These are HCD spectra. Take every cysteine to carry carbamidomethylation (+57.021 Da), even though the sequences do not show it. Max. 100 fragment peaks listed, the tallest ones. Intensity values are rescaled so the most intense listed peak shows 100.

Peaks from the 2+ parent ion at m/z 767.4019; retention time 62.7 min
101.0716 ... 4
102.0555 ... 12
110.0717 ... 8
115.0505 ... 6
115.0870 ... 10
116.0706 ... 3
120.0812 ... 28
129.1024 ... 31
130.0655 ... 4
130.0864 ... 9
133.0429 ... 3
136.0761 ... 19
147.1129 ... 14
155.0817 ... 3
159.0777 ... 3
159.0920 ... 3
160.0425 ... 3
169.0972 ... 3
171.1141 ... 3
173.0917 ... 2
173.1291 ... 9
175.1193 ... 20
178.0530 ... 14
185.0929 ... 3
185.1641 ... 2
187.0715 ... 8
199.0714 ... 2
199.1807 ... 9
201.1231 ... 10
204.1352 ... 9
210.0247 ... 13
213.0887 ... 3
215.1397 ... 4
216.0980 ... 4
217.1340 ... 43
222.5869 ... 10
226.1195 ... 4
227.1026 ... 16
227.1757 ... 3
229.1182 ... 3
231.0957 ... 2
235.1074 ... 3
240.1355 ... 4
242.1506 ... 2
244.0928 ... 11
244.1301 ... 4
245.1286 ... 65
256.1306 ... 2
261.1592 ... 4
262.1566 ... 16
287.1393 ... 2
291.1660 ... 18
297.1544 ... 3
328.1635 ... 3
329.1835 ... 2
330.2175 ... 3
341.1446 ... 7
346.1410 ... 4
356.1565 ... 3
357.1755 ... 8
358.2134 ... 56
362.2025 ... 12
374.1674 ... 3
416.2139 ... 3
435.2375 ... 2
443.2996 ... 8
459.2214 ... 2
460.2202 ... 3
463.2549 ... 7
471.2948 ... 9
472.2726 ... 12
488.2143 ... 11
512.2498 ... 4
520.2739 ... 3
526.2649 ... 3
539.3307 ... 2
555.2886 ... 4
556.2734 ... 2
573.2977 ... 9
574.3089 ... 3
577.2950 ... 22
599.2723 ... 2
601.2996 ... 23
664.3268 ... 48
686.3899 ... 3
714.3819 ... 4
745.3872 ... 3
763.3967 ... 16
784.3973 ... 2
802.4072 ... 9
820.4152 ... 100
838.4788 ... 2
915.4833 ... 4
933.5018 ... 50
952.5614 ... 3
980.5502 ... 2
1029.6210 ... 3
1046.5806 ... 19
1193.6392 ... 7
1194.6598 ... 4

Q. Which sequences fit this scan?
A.
- GGEPFLIGVSGGTASGK	99%

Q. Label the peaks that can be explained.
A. 147.1129: y1; 204.1352: y2; 291.1660: y3; 362.2025: y4; 463.2549: y5; 520.2739: y6; 577.2950: y7; 664.3268: y8; 763.3967: y9; 820.4152: y10; 933.5018: y11; 1046.5806: y12; 115.0505: b2; 244.0928: b3; 341.1446: b4; 488.2143: b5; 601.2996: b6; 714.3819: b7; 129.1024: y1-H2O; 130.0864: y1-NH3; 745.3872: y9-H2O; 802.4072: y10-H2O; 915.4833: y11-H2O; 216.0980: a3; 460.2202: a5; 686.3899: a7; 155.0817: internal TA-H2O; 159.0777: internal GT; 171.1141: internal IG; 173.0917: internal TA; 187.0715: internal GE; 199.1807: internal LI-CO; 217.1340: internal PF-CO; 226.1195: internal GVS-H2O; 227.1026: internal EP; 227.1757: internal LI; 244.1301: internal GVS; 245.1286: internal PF; 261.1592: internal FL; 358.2134: internal PFL; 471.2948: internal PFLI; 102.0555: imm(E); 120.0812: imm(F)

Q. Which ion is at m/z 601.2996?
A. Ion: b6. m/z: 601.2996. Corresponds to the first 6 residues (GGEPFL), charge 1+.

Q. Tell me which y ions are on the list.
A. y1, y2, y3, y4, y5, y6, y7, y8, y9, y10, y11 and y12.